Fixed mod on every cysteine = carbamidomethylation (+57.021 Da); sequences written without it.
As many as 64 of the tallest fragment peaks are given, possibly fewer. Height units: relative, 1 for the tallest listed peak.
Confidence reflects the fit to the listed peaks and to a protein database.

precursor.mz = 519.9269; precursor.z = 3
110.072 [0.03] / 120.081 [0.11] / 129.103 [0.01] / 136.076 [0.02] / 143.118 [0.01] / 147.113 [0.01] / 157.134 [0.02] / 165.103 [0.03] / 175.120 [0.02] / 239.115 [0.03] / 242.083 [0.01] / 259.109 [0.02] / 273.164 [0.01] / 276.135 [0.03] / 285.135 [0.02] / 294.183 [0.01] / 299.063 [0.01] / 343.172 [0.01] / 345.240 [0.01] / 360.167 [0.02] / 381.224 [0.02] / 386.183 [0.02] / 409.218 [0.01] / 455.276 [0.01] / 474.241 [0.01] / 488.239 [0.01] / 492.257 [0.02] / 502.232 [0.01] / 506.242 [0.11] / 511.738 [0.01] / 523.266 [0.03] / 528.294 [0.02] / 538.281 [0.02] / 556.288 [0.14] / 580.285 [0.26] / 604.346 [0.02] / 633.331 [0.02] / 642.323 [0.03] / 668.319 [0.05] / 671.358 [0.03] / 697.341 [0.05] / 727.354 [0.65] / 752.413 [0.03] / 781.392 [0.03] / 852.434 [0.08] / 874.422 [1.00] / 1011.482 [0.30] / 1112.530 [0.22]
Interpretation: FQAVTHFFGYQGR
Chance of being right: 0.99
Modified residues: none | Elemental formula: C74H100N20O18 | Calculated monoisotopic mass: 1556.7524 Da | Mass error: +4.1 ppm | Backbone bonds with an ion: 8 of 12 | From protein: Probable ATP-dependent 6-phosphofructokinase (BN1205_090400, B6KFH7) | Position in protein: 1139-1151 | Taxon: Toxoplasma gondii | Measured neutral mass: 1556.759 Da
Explained peaks: y7 874.422; y6 727.354; y8 1011.482; y5 580.285; y9 1112.530; immonium F 120.081; y8^2 506.242; y12-NH3^2 697.341; immonium H 110.072; y4 523.266; internal TH 239.115; b2 276.135; immonium Y 136.076; y1 175.120; internal HF 285.135; internal THF 386.183; b2-NH3 259.109; internal AVTH 409.218; y3-NH3 343.172

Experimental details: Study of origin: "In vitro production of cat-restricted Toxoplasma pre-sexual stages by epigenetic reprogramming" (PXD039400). Species listed for the study: Homo sapiens and Toxoplasma gondii RH. Enzyme used for proteolysis: trypsin. The instrument was Q Exactive HF.